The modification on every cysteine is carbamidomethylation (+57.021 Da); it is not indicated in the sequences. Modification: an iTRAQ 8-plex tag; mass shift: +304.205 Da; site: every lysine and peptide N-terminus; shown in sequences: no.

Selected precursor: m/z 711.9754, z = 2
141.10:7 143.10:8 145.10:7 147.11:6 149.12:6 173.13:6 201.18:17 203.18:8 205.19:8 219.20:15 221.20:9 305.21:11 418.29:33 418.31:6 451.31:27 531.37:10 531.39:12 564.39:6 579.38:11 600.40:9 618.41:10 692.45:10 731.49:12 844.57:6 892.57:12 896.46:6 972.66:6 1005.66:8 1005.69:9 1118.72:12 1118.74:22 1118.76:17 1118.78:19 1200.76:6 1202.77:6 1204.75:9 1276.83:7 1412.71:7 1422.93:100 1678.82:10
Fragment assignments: [(451.31, "y1"), (579.38, "y2"), (692.45, "y3"), (892.57, "y5"), (1005.66, "y6"), (418.29, "b1"), (531.39, "b2"), (618.41, "b3"), (731.49, "b4"), (844.57, "b5"), (600.40, "b3-H2O"), (1422.93, "prec")]
Leading candidate: LLSLLQK
Confidence: 30%
Alternatives: LISILQK (30%); LISIIQK (30%)
Mass alone cannot separate the I and L versions.
Measured neutral mass: 1421.936 Da

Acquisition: The sample originates from Felis catus. Sample conditions: time: 7 days post-infection. Proteins were proteolysed with trypsin. The instrument used was TripleTOF 5600.